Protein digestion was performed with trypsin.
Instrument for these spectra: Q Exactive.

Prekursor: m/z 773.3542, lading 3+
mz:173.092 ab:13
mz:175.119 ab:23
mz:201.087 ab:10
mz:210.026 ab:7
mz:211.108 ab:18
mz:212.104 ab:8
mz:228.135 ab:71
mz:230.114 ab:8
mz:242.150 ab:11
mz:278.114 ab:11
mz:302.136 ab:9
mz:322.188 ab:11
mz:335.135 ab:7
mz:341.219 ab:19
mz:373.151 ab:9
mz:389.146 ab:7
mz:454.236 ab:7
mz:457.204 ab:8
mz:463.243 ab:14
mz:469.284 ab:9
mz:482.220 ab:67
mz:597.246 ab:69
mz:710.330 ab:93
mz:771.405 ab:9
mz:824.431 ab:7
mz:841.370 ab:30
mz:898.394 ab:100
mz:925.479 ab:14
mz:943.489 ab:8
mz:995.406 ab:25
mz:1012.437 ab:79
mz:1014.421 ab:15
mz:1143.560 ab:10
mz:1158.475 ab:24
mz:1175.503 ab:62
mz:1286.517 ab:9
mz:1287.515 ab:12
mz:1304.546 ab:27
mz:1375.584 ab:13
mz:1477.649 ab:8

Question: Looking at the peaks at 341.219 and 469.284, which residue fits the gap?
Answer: The gap comes to 128.065. The residue that fits is glutamine (Q), residue mass 128.059.

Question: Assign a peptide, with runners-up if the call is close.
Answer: VQLQTGSGATAEYNGMLDC[Carbamidomethyl]FR, probability 0.99

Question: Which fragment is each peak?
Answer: [(175.119, "y1 +R"), (322.188, "y2 +F"), (482.220, "y3 +C[Carbamidomethyl]"), (597.246, "y4 +D"), (710.330, "y5 +L"), (841.370, "y6 +M"), (898.394, "y7 +G"), (1012.437, "y8 +N"), (1175.503, "y9 +Y"), (1304.546, "y10 +E"), (1375.584, "y11 +A"), (228.135, "b2 +VQ"), (341.219, "b3 +L"), (469.284, "b4 +Q"), (771.405, "b8"), (943.489, "b10 +AT"), (1143.560, "b12 +AE"), (995.406, "y8-NH3"), (1158.475, "y9-NH3"), (1287.515, "y10-NH3"), (211.108, "b2-NH3"), (824.431, "b9-H2O"), (925.479, "b10-H2O"), (173.092, "internal AT"), (201.087, "internal AE"), (212.104, "internal QT-H2O"), (230.114, "internal QT"), (242.150, "internal QL"), (278.114, "internal YN"), (302.136, "internal TAE"), (335.135, "internal YNG")]